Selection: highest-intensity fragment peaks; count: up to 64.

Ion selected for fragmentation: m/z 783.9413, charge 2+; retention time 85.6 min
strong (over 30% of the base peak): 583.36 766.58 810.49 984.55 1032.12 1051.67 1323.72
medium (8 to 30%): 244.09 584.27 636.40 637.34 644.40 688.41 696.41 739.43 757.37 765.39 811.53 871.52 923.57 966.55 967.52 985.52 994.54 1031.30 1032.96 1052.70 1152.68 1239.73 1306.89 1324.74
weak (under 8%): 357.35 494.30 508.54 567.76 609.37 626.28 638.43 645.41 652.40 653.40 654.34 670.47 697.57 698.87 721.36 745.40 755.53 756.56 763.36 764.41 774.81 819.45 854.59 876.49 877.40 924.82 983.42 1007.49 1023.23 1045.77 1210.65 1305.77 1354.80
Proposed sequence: VLDSTGALNLPEIPK
How sure: 0.99
Modified residues: none; Chemical formula: C70H119N17O23; Theoretical neutral mass: 1565.8665 Da; Precursor error: +1.0 ppm; Backbone bonds with an ion: 11 of 14; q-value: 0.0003; Protein: Dihydrolipoyl dehydrogenase (HNR31_000918, A0A7W0BXL3); Observed mass: 1565.868 Da; Order not fixed by the main ion series: V1-L2, P11-E12, P14-K15
What each peak is: y5 (583.36); b10 (984.55); b13 (1323.72); y7 (810.49); y10 (1051.67); y8 (923.57); b13 M+1 (1324.74); y2 (244.09); y6 (696.41); b8 (757.37); b10 M+1 (985.52); b10-H2O (966.55); b8-H2O (739.43); y5 M+1 (584.27); y9 (994.54); b9 (871.52); y7 M+1 (811.53); b7 (644.40); y11 (1152.68); y12 (1239.73); y10 M+1 (1052.70); y6 M+1 (697.57); b13-H2O (1305.77); b12 (1210.65); y3 (357.35); y13 (1354.80); b7-H2O (626.28); b7 M+1 (645.41)

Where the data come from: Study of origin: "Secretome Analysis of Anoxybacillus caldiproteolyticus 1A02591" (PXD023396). The sample was taken from Thermaerobacillus caldiproteolyticus. Secreted proteases of a thermophilic deep-sea hydrothermal vent bacterium were surveyed to understand its role in organic nitrogen degradation. The strain was grown in casein medium and the culture supernatant proteome was analysed in a single run. Experimental condition: strain: 1A02591; material: culture supernatant (secretome); medium: casein medium (0.3% casein, 0.2% yeast extract, artificial seawater, pH 7.5); time: 12 h growth at 55°C; extract: TCA/acetone precipitated proteins, trypsin digest; genome: JAEILW000000000. The protease used was trypsin. The instrument was LTQ Orbitrap Elite, and the fragmentation method was CID. Fragment m/z values are accurate only to about 0.5.